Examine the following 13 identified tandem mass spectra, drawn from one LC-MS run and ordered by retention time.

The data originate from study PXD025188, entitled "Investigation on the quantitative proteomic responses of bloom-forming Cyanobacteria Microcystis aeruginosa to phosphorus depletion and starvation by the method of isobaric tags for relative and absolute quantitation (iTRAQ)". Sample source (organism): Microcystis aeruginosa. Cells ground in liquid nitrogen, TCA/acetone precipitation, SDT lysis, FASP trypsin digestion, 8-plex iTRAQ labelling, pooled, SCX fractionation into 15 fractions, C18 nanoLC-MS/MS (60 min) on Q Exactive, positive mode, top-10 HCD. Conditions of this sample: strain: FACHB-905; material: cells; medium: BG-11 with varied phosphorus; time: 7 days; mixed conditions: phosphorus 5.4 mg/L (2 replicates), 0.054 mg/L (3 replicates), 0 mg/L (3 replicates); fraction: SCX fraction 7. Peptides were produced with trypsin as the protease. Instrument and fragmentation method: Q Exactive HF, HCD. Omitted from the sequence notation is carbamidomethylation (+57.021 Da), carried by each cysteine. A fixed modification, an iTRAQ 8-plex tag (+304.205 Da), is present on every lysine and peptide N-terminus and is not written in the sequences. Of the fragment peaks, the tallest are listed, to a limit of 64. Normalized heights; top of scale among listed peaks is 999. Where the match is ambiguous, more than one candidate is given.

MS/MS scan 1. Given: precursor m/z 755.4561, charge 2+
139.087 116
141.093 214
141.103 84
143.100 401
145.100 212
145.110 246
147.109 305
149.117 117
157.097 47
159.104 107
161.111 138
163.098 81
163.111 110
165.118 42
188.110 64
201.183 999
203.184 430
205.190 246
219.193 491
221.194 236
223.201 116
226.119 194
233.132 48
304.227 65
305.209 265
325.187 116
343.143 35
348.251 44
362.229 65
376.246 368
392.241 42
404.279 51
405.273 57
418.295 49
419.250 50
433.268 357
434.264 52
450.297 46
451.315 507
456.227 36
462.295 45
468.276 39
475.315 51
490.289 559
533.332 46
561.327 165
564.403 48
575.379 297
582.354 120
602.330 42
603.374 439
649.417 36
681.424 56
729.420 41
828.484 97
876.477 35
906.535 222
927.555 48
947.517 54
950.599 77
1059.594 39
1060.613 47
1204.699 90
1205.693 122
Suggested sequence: AGGIPQVMK selected as M+1
Conf.: near certain
Molecular formula: C53[13C]14H117N17[15N]2O17S
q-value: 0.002
Assignments: 490.289: b3 | 451.315: y1 | 603.374: b4 | 376.246: b1 | 433.268: b2 | 575.379: a4 | 305.209: tag ion | 906.535: y5 | 582.354: y2 | 325.187: int PQV | 828.484: b6 | 405.273: a2 | 681.424: y3 | 927.555: b7 | 462.295: a3 | 348.251: a1 | 456.227: int PQVM

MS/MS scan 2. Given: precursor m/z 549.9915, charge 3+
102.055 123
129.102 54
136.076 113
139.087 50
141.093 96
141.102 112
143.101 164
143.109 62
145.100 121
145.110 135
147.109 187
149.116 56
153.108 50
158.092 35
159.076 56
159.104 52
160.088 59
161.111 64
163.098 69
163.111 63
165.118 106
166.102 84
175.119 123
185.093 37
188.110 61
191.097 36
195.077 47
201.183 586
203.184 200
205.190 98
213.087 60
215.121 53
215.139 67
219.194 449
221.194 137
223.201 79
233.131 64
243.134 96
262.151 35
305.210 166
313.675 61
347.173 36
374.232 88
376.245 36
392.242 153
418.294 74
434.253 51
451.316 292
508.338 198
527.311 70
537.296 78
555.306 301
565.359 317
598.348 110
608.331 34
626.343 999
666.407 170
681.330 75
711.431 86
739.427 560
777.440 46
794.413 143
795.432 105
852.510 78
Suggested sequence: SYAIIETGGK selected as M+1
Conf.: near certain
Molecular formula: C60[13C]14H123N17[15N]2O22
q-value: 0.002
Assignments: 626.343: b3 | 739.427: b4 | 565.359: y3 | 555.306: b2 | 451.316: y1 | 508.338: y2 | 666.407: y4 | 305.210: tag ion | 392.242: b1 | 102.055: imm E | 136.076: imm Y | 598.348: a3 | 243.134: int IE | 711.431: a4 | 537.296: b2-H2O | 852.510: b5 | 527.311: a2 | 215.139: int IE-CO | 159.076: int TG | 777.440: y5-H2O | 608.331: b3-H2O

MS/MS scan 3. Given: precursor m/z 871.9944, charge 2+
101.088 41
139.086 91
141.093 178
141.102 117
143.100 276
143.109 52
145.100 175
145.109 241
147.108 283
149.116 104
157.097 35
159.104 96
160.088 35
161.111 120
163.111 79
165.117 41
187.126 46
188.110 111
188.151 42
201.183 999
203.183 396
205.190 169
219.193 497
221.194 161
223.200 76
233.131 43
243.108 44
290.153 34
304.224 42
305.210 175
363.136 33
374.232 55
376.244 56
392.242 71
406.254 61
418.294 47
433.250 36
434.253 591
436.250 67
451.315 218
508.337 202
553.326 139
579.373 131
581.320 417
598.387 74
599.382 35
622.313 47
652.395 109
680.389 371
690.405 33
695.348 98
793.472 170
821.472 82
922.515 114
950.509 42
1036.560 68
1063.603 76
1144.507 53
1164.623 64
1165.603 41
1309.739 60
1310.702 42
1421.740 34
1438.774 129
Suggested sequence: EFVLENQAGK
Conf.: near certain
Molecular formula: C64[13C]14H127N19[15N]2O23
Assignments: 434.253: b1 | 581.320: b2 | 680.389: b3 | 451.315: y1 | 508.337: y2 | 305.210: tag ion | 793.472: b4 | 553.326: a2 | 579.373: y3 | 922.515: b5 | 652.395: a3 | 821.472: y5 | 1063.603: y7 | 1036.560: b6 | 1164.623: b7 | 406.254: a1 | 1309.739: y9 | 950.509: y6 | 690.405: y4-NH3

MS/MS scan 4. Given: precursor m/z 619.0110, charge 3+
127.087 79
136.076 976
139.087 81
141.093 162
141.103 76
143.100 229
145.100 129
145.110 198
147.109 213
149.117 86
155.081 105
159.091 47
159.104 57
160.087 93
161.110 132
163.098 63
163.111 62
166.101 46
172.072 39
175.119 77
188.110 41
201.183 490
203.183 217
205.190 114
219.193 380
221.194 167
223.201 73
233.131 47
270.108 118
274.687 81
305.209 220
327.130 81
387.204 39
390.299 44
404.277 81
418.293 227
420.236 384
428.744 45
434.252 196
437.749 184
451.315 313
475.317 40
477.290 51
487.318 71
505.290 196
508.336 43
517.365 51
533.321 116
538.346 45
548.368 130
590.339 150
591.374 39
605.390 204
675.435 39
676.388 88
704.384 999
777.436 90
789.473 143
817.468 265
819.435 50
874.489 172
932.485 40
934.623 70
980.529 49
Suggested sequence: DLGNIYPGDGPK selected as M+1
Conf.: near certain
Molecular formula: C69[13C]14H132N20[15N]2O25
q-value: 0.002
Assignments: 704.384: b4 | 136.076: imm Y | 420.236: b1 | 451.315: y1 | 817.468: b5 | 305.209: tag ion | 605.390: y3 | 437.749: y6++ | 874.489: y6 | 590.339: b3 | 789.473: a5 | 548.368: y2 | 270.108: int PGD | 533.321: b2 | 155.081: int PG | 777.436: y5 | 676.388: a4 | 327.130: int PGDG | 274.687: y2++ | 127.087: int PG-CO | 980.529: b6 | 428.744: y6-H2O++ | 172.072: int GN

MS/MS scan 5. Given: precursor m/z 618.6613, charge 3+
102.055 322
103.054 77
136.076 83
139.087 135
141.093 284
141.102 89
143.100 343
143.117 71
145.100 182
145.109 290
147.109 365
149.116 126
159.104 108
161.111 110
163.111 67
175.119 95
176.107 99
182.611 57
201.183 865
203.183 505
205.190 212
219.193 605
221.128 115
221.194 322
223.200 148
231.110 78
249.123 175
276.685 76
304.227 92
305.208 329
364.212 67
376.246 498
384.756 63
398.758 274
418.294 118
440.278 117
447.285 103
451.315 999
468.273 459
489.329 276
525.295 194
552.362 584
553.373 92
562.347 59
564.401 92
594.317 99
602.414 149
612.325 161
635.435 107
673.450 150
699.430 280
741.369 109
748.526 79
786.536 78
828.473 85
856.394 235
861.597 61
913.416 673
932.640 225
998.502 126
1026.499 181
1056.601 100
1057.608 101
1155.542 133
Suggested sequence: YGSEN[Deamidated]GLEFTK
Conf.: near certain
Molecular formula: C69[13C]14H128N18[15N]2O27
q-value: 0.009
Assignments: 451.315: y1 | 913.416: b6 | 552.362: y2 | 468.273: b1 | 305.208: tag ion | 102.055: imm E | 699.430: y3 | 856.394: b5 | 525.295: b2 | 1026.499: b7 | 612.325: b3 | 1155.542: b8 | 998.502: a7 | 440.278: a1 | 741.369: b4 | 594.317: b3-H2O | 828.473: y4 | 136.076: imm Y | 276.685: y2++

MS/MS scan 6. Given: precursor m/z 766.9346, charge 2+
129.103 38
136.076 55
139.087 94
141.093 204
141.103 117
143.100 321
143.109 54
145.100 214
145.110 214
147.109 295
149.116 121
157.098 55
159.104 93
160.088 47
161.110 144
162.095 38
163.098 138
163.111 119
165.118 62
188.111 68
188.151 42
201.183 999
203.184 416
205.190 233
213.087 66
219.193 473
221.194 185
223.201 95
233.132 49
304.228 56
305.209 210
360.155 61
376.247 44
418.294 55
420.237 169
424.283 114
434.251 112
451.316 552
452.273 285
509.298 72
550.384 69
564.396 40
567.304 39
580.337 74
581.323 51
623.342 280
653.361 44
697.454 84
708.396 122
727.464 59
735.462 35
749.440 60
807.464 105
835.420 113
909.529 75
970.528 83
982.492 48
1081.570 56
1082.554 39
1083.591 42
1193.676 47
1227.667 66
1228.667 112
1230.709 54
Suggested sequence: FGNPDFVK selected as M+1
Conf.: near certain
Molecular formula: C58[13C]14H110N16[15N]2O18
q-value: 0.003
Assignments: 451.316: y1 | 452.273: b1 | 623.342: b3 | 305.209: tag ion | 424.283: a1 | 835.420: b5 | 697.454: y3 | 909.529: y5 | 509.298: b2 | 550.384: y2 | 360.155: int PDF | 1081.570: b7 | 982.492: b6

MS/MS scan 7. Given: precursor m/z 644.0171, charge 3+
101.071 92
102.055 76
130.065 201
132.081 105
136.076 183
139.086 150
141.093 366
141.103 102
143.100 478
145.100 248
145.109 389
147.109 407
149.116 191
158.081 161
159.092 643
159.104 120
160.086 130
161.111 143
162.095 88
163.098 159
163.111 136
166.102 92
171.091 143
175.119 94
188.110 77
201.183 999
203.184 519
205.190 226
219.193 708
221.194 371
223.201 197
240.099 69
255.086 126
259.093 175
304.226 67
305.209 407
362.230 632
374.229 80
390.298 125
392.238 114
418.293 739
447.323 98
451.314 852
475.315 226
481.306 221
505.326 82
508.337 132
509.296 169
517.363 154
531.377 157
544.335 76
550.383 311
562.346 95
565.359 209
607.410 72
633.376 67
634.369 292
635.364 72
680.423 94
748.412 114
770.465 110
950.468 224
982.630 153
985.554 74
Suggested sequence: GISADSDLNWNK selected as M+2
Conf.: near certain
Molecular formula: C70[13C]14H134N22[15N]2O27
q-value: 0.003
Assignments: 451.314: y1 | 159.092: imm W | 362.230: b1 | 305.209: tag ion | 475.315: b2 | 950.468: b7 | 565.359: y2 | 748.412: b5 | 447.323: a2 | 562.346: b3 | 544.335: b3-H2O | 633.376: b4

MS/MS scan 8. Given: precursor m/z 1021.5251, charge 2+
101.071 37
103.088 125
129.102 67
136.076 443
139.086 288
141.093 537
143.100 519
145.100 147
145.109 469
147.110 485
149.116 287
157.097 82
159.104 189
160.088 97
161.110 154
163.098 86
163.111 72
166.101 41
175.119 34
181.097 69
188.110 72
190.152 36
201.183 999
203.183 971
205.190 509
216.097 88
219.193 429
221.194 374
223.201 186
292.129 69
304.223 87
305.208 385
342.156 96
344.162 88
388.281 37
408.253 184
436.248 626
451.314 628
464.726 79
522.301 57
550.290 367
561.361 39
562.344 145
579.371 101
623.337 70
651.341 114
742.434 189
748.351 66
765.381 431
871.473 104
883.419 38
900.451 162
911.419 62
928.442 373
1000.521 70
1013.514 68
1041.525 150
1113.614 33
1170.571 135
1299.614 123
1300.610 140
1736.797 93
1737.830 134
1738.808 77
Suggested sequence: MNTNYLEEYQK selected as M+1
Conf.: near certain
Molecular formula: C76[13C]14H141N21[15N]2O28S
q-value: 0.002
Assignments: 451.314: y1 | 436.248: b1 | 136.076: imm Y | 765.381: b4 | 305.208: tag ion | 928.442: b5 | 550.290: b2 | 742.434: y3 | 408.253: a1 | 900.451: a5 | 1041.525: b6 | 562.344: y2-NH3 | 1300.610: b8 iso1 | 1170.571: b7 | 1299.614: b8 | 651.341: b3 | 871.473: y4 | 579.371: y2 | 1000.521: y5 | 623.337: a3 | 748.351: b4-NH3 | 911.419: b5-NH3 | 522.301: a2 | 561.361: y2-H2O | 101.071: imm Q | 1113.614: y6

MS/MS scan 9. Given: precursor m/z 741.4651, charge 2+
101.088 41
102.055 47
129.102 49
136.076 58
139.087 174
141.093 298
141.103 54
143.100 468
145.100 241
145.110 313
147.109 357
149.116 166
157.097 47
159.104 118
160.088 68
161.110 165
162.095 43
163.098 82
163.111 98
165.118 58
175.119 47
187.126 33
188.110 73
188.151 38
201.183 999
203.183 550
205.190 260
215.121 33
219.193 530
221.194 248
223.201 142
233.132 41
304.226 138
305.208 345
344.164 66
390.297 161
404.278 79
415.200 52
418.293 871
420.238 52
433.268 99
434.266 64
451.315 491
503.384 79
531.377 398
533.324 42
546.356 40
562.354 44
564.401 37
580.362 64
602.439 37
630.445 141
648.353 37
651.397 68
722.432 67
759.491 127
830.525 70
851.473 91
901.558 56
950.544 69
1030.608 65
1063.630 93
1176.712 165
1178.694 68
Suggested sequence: LLVEAAEK selected as M+1
Conf.: near certain
Molecular formula: C53[13C]14H117N15[15N]2O19
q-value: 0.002
Assignments: 418.293: b1 | 451.315: y1 | 531.377: b2 | 390.297: a1 | 630.445: b3 | 759.491: b4 | 1063.630: y7 | 851.473: y5 | 503.384: a2 | 830.525: b5 | 950.544: y6 | 651.397: y3 | 722.432: y4 | 1030.608: b7 | 580.362: y2 | 901.558: b6 | 102.055: imm E | 562.354: y2-H2O

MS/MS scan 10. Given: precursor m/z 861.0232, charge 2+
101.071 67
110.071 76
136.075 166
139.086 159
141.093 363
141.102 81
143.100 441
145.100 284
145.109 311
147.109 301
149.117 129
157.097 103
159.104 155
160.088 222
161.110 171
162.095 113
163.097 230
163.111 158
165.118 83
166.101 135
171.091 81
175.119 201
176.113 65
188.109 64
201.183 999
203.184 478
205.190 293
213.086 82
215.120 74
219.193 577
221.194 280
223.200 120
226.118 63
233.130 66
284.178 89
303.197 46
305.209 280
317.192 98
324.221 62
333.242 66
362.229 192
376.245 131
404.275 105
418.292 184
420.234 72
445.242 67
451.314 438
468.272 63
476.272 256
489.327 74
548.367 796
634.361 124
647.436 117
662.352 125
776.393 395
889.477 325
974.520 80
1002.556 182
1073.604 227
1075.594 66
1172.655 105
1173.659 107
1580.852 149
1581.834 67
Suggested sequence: GNWNIIAVPK selected as M+1
Conf.: near certain
Molecular formula: C66[13C]14H130N20[15N]2O19
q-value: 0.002
Assignments: 548.367: y2 | 451.314: y1 | 776.393: b4 | 889.477: b5 | 305.209: tag ion | 476.272: b2 | 1073.604: b7 | 362.229: b1 | 1002.556: b6 | 662.352: b3 | 634.361: a3 | 647.436: y3 | 1173.659: b8 iso1 | 1172.655: b8

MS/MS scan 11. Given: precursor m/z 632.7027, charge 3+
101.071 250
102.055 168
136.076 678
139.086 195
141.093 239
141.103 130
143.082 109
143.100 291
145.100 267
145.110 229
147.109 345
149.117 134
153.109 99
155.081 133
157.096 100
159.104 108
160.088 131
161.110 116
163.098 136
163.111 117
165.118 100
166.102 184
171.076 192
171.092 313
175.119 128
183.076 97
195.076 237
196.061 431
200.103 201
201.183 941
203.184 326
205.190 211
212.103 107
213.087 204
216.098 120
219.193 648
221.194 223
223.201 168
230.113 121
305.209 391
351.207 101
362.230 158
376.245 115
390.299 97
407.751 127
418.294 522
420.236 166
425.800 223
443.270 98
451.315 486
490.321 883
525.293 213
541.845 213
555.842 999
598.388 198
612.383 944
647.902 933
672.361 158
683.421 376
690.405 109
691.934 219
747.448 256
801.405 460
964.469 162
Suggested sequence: LKEMLAAQATNP selected as M+1
Conf.: near certain
Molecular formula: C69[13C]14H143N21[15N]2O24S
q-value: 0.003
Assignments: 555.842: b4++ | 612.383: b5++ | 647.902: b6++ | 490.321: b3++ | 418.294: b1 | 305.209: tag ion | 683.421: b7++ | 747.448: b8++ | 101.071: imm Q | 425.800: b2++ | 213.087: y2-NH3 | 102.055: imm E | 230.113: y2 | 212.103: y2-H2O | 390.299: a1

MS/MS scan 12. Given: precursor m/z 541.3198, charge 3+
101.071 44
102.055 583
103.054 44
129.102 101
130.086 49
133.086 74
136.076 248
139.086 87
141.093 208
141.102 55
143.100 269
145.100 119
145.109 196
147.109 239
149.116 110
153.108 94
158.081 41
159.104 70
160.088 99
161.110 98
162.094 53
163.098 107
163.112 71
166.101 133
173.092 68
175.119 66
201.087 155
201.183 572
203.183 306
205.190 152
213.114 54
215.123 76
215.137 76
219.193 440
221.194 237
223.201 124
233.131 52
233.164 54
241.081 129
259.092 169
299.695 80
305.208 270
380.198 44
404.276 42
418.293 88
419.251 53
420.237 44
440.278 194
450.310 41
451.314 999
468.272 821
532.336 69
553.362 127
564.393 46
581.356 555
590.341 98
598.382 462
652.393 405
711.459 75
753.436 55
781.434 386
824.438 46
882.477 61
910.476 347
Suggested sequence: YLAEELFK selected as M+1
Conf.: near certain
Molecular formula: C63[13C]14H121N15[15N]2O20
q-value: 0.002
Assignments: 451.314: y1 | 468.272: b1 | 102.055: imm E | 581.356: b2 | 598.382: y2 | 652.393: b3 | 781.434: b4 | 910.476: b5 | 305.208: tag ion | 136.076: imm Y | 440.278: a1 | 259.092: int EE | 201.087: int AE | 241.081: int EE-H2O | 553.362: a2 | 299.695: y2++ | 711.459: y3 | 173.092: int AE-CO | 882.477: a5 | 753.436: a4

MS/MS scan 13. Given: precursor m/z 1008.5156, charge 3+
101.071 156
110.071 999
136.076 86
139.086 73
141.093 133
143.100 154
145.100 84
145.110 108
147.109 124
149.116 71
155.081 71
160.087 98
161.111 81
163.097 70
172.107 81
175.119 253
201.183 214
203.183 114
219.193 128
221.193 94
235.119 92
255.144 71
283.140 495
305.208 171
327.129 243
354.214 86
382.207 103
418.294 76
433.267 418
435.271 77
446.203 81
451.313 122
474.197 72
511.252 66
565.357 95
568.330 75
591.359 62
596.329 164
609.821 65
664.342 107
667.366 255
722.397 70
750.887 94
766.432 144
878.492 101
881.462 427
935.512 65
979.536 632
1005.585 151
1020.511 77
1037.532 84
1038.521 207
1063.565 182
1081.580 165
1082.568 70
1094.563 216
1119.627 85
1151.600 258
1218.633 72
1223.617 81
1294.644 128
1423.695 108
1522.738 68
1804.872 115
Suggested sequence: QYAVDVTHPGQVEAEN[Deamidated]TGVMGVFLR selected as M+1
Conf.: very likely
Molecular formula: C126[13C]7H208N35[15N]O42S
Assignments: 110.071: imm H | 979.536: y9 | 283.140: int PGQ | 881.462: b5 | 433.267: b1 | 667.366: b3 | 175.119: y1 | 1094.563: y10 | 1063.565: b7-H2O | 1081.580: b7 | 596.329: b2 | 101.071: imm Q | 766.432: b4 | 1294.644: y12 | 1804.872: y17 | 1423.695: y13 | 382.207: int PGQV | 878.492: y8 | 750.887: b11++ | 235.119: int HP | 136.076: imm Y | 1223.617: y11 | 435.271: y3 | 568.330: a2 | 1218.633: b8 | 155.081: int PG | 722.397: y6 | 1522.738: y14 | 511.252: int PGQVE | 609.821: b8++ | 591.359: y5